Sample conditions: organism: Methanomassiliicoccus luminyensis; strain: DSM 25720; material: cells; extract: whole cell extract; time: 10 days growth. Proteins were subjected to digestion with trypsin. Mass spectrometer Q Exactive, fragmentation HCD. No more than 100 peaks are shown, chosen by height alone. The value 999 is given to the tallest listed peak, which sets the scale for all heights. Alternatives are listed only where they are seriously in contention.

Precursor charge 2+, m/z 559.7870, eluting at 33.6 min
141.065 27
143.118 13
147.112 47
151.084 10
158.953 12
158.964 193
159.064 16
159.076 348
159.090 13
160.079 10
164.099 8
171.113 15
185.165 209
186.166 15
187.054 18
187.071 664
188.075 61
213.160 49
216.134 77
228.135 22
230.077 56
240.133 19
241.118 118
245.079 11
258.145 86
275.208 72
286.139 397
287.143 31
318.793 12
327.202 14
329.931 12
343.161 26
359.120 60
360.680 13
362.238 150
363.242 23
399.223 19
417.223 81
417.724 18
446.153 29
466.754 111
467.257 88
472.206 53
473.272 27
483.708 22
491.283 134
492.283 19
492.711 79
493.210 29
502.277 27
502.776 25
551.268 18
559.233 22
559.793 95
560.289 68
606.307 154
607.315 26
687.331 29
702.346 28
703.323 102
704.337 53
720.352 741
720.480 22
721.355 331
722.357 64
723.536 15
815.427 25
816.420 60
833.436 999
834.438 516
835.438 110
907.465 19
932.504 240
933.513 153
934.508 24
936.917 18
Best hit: DAVINEDSKK, 95%; DAVINDESKK, 5%
The peaks leave doubt about the order of one residue pair.
Elemental formula: C46H79N13O19
Monoisotopic mass: 1117.5615 Da
Matched intensity: 83%
Neutral mass: 1117.559 Da
Residues whose order the peaks leave open: E6-D7
Annotated peaks for the first candidate: 833.436 y7, 720.352 y6, 187.071 b2, 834.438 y7 13C, 286.139 b3, 159.076 a2, 721.355 y6 13C, 932.504 y8, 185.165 int(VI-CO), 606.307 y5, 933.513 y8 13C, 362.238 y3, 466.754 y8++, 835.438 y7 13C2, 703.323 y6-NH3, 467.257 y8++ 13C, 258.145 a3, 417.223 y7++, 216.134 int(SK), 275.208 y2, 722.357 y6 13C2, 188.075 b2 13C, 359.120 int(NED), 472.206 int(INED), 213.160 int(VI), 147.112 y1, 287.143 b3 13C, 446.153 int(NEDS), 702.346 y6-H2O, 502.277 y9++, 607.315 y5 13C, 815.427 y7-H2O, 502.776 y9++ 13C, 363.242 y3 13C, 228.135 int(IN), 399.223 b4, 417.724 y7++ 13C, 171.113 int(AV), 186.166 int(VI-CO) 13C, 327.202 int(VIN), 360.680 y6++, 143.118 int(AV-CO), 160.079 a2 13C